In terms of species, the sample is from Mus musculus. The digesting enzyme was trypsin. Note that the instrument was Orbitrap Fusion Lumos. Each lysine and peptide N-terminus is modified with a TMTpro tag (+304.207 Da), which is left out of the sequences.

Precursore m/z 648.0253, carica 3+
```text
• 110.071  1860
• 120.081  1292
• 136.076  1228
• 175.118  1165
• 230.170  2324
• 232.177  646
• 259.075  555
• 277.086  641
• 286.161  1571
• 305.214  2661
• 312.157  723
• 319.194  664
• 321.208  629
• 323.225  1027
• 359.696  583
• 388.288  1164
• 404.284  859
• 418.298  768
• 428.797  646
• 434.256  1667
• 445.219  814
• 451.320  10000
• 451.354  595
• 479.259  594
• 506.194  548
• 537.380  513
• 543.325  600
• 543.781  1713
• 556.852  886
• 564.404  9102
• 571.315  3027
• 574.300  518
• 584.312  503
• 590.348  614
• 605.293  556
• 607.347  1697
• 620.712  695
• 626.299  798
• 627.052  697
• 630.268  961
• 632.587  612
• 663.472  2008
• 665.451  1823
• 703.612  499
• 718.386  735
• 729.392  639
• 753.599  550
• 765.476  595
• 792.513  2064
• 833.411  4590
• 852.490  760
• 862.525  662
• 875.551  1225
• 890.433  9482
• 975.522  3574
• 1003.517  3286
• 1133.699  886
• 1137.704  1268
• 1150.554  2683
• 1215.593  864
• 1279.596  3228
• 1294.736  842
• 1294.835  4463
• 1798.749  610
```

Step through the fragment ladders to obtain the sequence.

The neutral mass calculated from the precursor m/z 648.0253 and charge 3+ is 1941.054 Da.

y ions in order from the C-terminus, measured from water plus a proton (19.018):
y1 451.320: +432.302 = K(+304.21)
y2 564.404: +113.084 = L/I
y3 663.472: +99.068 = V
y4 792.513: +129.041 = E
The whole peptide (MH+) lies 1149.55 above the last y ion, matching a stretch that the mass alone does not identify

b ladder from the N-terminus, baseline proton = 1.007:
b1 434.256: +433.249 = E with the terminal +304.21
b2 571.315: +137.059 = H
b3 718.386: +147.071 = F
b4 833.411: +115.025 = D
b5 890.433: +57.022 = G
b6 1003.517: +113.084 = L/I
b7 1150.554: +147.037 = M(+15.99)
b8 1279.596: +129.042 = E
Between the last b ion and the whole peptide (MH+ - H2O): 644.45 = a stretch that the mass alone does not identify

This spectrum was matched to EHFDGIM(+15.99)EVLK, which has a computed mass of 1941.053 Da. These steps cannot tell L from I.

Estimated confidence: high
Peak annotations: 451.320 y_1+, 890.433 b_5+, 564.404 y_2+, 833.411 b_4+, 975.522 a_6+, 1003.517 b_6+, 1279.596 b_8+, 571.315 b_2+, 1150.554 b_7+, 305.214 cleaved tag, 792.513 y_4+, 663.472 y_3+, 110.071 imm. H, 434.256 b_1+, 286.161 b_2++, 120.081 imm. F, 875.551 y_5-CH4SO+, 1215.593 b_8-CH4SO+, 718.386 b_3+, 277.086 internal-M(+15.99)E, 543.325 a_2+, 359.696 b_3++, 259.075 internal-M(+15.99)E-H2O